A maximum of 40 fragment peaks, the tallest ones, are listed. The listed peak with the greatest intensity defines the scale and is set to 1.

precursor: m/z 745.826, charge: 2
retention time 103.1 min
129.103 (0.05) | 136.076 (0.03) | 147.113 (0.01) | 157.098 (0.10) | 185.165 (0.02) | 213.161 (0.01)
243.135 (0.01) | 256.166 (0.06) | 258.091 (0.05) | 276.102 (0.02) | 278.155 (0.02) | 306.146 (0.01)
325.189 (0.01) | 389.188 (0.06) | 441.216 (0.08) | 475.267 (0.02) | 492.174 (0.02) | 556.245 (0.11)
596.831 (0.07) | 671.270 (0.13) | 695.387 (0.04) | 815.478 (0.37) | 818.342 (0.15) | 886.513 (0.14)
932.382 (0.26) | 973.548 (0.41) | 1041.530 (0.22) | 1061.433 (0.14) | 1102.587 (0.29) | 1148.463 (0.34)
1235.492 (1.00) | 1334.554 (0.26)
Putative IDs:
* (+43.01)-LVSSENFDDYMK (0.85)
Molecular formula: C64H95N15O24S
Matched intensity: 61%
Bond coverage: 11 of 11
Fragment annotation: 129.103 a1 | 136.076 imm(Y) | 147.113 y1 | 157.098 b1 | 256.166 b2 | 278.155 y2 | 325.189 b3-18 | 441.216 y3 | 492.174 int(NFDD) | 556.245 y4 | 671.270 y5 | 818.342 y6 | 932.382 y7 | 1061.433 y8 | 1148.463 y9 | 1235.492 y10 | 1334.554 y11

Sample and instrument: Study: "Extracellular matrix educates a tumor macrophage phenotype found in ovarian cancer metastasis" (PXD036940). The sample comes from Homo sapiens. Decellularized tissue sections; ECM enriched, solubilized in 8 M urea, reduced, alkylated, Lys-C and trypsin digested; label-free nanoUPLC-MS/MS (Orbitrap), Mascot search. Conditions of this sample: clinical group: ovarian cancer metastasis; extract: ECM enrichment, urea solubilization, trypsin digest. For digestion, trypsin was used. The instrument in this experiment was Q Exactive.